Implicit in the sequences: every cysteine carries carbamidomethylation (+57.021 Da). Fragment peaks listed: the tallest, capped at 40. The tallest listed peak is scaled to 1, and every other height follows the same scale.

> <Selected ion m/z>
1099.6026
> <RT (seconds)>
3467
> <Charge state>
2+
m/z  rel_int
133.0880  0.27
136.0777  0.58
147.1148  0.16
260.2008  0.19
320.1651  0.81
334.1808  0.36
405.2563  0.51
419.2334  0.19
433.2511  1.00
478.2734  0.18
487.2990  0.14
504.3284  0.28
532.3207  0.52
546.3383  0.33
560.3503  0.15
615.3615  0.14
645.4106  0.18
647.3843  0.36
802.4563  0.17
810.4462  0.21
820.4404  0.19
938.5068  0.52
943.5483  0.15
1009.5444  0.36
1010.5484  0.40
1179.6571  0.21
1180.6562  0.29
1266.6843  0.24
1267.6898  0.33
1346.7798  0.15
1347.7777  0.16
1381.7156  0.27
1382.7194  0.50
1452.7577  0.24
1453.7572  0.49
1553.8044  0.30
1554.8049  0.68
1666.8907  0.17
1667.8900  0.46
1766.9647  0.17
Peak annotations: imm Y = 136.0777 | y1 = 147.1148 | y2 = 260.2008 | b3 = 320.1651 | internal-GYI = 334.1808 | a4 = 405.2563 | b4 = 433.2511 | a5 = 504.3284 | b5 = 532.3207 | y5 = 560.3503 | b6 = 645.4106 | y6 = 647.3843 | y7 = 810.4462 | y9 = 938.5068 | y10 = 1009.5444 | y10 isotope = 1010.5484 | y12 = 1179.6571 | y12 isotope = 1180.6562 | y13 = 1266.6843 | y13 isotope = 1267.6898 | y14 = 1381.7156 | y15 = 1452.7577 | y16 = 1553.8044 | y17 = 1666.8907
Best candidate: VGYIVLTADSGLAGAYSSNVIK
P(correct): 0.99
Mods: none
Calculated mass: 2197.1630 Da
Share of listed intensity explained: 66%
Backbone bonds with an ion: 15 of 21
Protein match: ATP synthase gamma chain (atpG, A0A1D2LG36)
Location: 75-96
Species: Brochothrix thermosphacta
Order not fixed by the main ion series: V1-Y3, G11-L12, G14-A15, S18-V20

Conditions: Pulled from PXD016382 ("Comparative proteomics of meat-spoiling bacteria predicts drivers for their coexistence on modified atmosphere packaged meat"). Recorded for this sample: material: bacterial cells; medium: meat simulation medium; time: exponential growth phase. Protein digestion was performed with trypsin. The measurements used Q Exactive HF-X as the mass spectrometer and HCD for fragmentation.